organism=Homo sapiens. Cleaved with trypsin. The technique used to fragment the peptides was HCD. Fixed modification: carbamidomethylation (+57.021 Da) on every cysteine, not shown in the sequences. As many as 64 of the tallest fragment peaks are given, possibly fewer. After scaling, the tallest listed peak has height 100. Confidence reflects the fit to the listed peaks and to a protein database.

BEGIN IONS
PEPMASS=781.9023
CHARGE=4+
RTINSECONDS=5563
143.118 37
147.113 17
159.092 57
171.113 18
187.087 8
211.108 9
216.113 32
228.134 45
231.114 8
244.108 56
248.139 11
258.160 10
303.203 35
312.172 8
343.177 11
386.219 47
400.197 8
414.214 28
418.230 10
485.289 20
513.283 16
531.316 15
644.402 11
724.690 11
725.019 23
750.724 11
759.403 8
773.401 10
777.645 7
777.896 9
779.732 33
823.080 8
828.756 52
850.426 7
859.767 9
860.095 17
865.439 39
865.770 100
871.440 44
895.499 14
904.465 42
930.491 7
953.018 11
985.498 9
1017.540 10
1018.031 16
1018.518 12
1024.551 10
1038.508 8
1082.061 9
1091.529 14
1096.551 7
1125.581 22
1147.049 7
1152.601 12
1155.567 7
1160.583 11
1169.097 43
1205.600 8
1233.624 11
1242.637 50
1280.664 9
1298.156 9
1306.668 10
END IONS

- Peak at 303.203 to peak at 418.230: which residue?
  Here the gap is 115.027, a match for aspartate (D) with its residue mass of 115.027.

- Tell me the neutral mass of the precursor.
  The expression (m/z − 1.00728) × 4 evaluates to 3123.580 Da.

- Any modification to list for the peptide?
  No, there is none to report.

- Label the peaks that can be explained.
  147.11 -> y1, 303.20 -> y3, 418.23 -> y4, 531.32 -> y5, 644.40 -> y6, 895.50 -> y8, 1024.55 -> y9, 1152.60 -> y10, 1280.66 -> y11, 953.02 -> y17++, 1017.54 -> y18++, 1082.06 -> y19++, 1125.58 -> y20++, 750.72 -> y20+++, 1169.10 -> y21++, 779.73 -> y21+++, 1242.64 -> y22++, 828.76 -> y22+++, 1306.67 -> y23++, 871.44 -> y23+++, 904.47 -> y24+++, 985.50 -> y26+++, 171.11 -> b2, 228.13 -> b3, 414.21 -> b4, 513.28 -> b5, 1091.53 -> b10, 865.44 -> b23+++, 1160.58 -> y21-NH3++, 1233.62 -> y22-H2O++, 1298.16 -> y23-NH3++, 143.12 -> a2, 386.22 -> a4, 485.29 -> a5, 777.65 -> precursor-NH3++++, 216.11 -> GW-CO internal, 244.11 -> GW internal, 343.18 -> GWV internal, 159.09 -> immonium W, 777.90 -> precursor-NH3++++ M+1, 865.77 -> b23+++ M+1

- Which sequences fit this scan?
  {"GLGWVQFSSEEGLRNALQQENHIIDGVK": "99%"}